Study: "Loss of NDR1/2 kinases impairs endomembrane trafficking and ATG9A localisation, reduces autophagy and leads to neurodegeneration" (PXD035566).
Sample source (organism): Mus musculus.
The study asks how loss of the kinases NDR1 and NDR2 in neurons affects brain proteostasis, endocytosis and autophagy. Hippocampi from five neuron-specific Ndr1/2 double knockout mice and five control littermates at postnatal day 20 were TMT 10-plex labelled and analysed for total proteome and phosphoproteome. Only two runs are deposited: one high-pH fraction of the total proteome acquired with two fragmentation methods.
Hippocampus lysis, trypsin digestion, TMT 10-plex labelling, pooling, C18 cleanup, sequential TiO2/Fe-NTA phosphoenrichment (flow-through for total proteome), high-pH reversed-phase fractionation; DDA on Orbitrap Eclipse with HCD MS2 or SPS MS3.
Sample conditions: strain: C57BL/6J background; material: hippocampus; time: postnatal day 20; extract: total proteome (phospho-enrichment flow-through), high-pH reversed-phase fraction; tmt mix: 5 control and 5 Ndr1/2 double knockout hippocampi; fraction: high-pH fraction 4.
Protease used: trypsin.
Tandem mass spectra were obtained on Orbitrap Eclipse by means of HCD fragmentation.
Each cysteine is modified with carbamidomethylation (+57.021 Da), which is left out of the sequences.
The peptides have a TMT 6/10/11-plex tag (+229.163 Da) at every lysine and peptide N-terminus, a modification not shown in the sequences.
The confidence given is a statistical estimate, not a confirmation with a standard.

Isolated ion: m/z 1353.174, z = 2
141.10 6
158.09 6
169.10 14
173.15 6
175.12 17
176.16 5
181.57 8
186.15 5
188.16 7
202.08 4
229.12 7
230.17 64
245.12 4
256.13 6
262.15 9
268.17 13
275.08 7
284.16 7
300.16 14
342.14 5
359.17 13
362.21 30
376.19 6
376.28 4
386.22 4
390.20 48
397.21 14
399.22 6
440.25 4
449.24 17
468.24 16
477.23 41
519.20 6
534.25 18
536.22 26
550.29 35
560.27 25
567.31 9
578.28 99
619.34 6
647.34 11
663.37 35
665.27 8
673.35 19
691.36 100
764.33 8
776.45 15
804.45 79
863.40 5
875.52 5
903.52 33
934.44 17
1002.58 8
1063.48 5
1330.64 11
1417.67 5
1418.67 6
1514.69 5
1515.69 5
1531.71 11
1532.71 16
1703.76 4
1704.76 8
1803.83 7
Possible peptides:
#1 CSTLLVVGDNSPAVEAVVECNSR - 0.99
Calculated monoisotopic mass: 2704.3363 Da; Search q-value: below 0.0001; Organism: Mus musculus; Precursor neutral mass: 2704.333 Da
Identified fragments: 175.12 [y1 +R] | 262.15 [y2 +S] | 376.19 [y3 +N] | 536.22 [y4 +C] | 665.27 [y5 +E] | 764.33 [y6 +V] | 863.40 [y7 +V] | 934.44 [y8 +A] | 1063.48 [y9 +E] | 1330.64 [y12 +PAV] | 1417.67 [y13 +S] | 1531.71 [y14 +N] | 1703.76 [y16 +GD] | 390.20 [b1 +C] | 477.23 [b2 +S] | 578.28 [b3 +T] | 691.36 [b4 +L] | 804.45 [b5 +L] | 903.52 [b6 +V] | 1002.58 [b7 +V] | 158.09 [y1-NH3] | 245.12 [y2-NH3] | 359.17 [y3-NH3] | 519.20 [y4-NH3] | 1514.69 [y14-NH3] | 560.27 [b3-H2O] | 673.35 [b4-H2O] | 362.21 [a1] | 449.24 [a2] | 550.29 [a3] | 663.37 [a4] | 776.45 [a5] | 875.52 [a6] | 141.10 [internal PA-CO] | 169.10 [internal PA] | 202.08 [internal NS] | 229.12 [internal VE] | 256.13 [internal SPA] | 268.17 [internal PAV] | 275.08 [internal CN] | 300.16 [internal AVE] | 397.21 [internal PAVE] | 399.22 [internal VEAV] | 468.24 [internal PAVEA] | 567.31 [internal PAVEAV] | 230.17 [tag ion] | 1418.67 [y13 isotope] | 1515.69 [y14-NH3 isotope] | 1532.71 [y14 isotope]